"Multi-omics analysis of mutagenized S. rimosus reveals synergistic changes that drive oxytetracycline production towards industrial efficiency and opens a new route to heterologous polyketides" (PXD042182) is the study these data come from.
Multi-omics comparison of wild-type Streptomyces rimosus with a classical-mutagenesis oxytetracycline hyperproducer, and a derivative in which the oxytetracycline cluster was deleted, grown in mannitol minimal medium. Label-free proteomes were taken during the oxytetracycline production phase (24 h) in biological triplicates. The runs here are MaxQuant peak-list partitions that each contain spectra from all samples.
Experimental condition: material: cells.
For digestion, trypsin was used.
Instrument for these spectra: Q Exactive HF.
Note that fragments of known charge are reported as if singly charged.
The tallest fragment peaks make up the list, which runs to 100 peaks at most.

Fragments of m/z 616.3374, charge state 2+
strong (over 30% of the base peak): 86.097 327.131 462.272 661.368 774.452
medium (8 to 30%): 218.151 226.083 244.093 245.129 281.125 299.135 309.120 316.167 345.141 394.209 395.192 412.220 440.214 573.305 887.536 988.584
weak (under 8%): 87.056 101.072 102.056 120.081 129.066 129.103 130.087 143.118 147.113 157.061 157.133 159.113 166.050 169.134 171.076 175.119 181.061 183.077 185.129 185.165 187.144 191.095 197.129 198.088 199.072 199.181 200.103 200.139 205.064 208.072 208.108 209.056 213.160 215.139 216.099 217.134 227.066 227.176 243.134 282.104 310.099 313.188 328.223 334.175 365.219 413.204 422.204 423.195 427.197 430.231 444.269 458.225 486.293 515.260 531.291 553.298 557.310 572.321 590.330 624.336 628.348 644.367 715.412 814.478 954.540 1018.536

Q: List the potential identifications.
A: ENTLLAQPFAK
Probability: 99%

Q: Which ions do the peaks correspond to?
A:
147.113	y(1)+
218.151	y(2)+
365.219	y(3)+
462.272	y(4)+
590.330	y(5)+
661.368	y(6)+
774.452	y(7)+
887.536	y(8)+
444.269	y(8)++
988.584	y(9)+
244.093	b(2)+
345.141	b(3)+
458.225	b(4)+
129.103	y(1)-H2O+
130.087	y(1)-NH3+
200.139	y(2)-H2O+
573.305	y(5)-NH3+
226.083	b(2)-H2O+
227.066	b(2)-NH3+
327.131	b(3)-H2O+
440.214	b(4)-H2O+
553.298	b(5)-H2O+
624.336	b(6)-H2O+
102.056	a(1)+
216.099	a(2)+
430.231	a(4)+
157.133	internal LA-CO
185.129	internal LA
187.144	internal TL-CO
197.129	internal TL-H2O
199.181	internal LL-CO
200.103	internal AQ
215.139	internal TL
217.134	internal PF-CO
227.176	internal LL
245.129	internal PF
313.188	internal LAQ
316.167	internal PFA
328.223	internal TLL
86.097	Imm-L/I
87.056	Imm-N
101.072	Imm-Q
120.081	Imm-F

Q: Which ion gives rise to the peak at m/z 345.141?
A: m/z 345.141, ion b(3)+, the first 3 residues (ENT), charge 1+.

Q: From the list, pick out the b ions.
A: b2, b3 and b4.

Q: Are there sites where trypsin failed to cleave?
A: No site was missed.